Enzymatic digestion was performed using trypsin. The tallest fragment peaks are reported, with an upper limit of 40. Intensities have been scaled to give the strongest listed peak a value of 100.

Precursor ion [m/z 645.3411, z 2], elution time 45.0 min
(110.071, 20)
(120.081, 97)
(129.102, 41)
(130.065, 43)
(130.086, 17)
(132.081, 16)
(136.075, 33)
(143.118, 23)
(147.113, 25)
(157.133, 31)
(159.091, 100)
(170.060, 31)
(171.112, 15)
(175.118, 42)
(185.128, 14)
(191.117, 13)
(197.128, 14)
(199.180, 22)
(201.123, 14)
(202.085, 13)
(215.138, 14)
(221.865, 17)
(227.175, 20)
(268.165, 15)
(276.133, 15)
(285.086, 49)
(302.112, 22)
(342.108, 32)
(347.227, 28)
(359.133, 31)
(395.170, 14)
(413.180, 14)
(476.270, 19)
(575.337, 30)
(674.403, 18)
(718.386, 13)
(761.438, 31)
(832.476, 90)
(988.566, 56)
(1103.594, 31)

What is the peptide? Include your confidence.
{"WDGVASVVESLK": "99%"}

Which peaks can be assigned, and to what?
159.09  W immonium
832.48  y8
988.57  y10
129.10  y1-H2O
1103.59  y11
761.44  y7
359.13  b3
575.34  y5
347.23  y3
147.11  y1
143.12  int. VA-CO
302.11  b2
476.27  y4
674.40  y6
130.09  y1-NH3
171.11  int. VA
201.12  int. SL

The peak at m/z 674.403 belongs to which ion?
The peak at m/z 674.403 is assigned to y6, which represents the last 6 residues (VVESLK), charge 1+.

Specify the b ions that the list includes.
b2 and b3.

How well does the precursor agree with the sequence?
By calculation the m/z is 645.3404, which means an error of +1.0 ppm.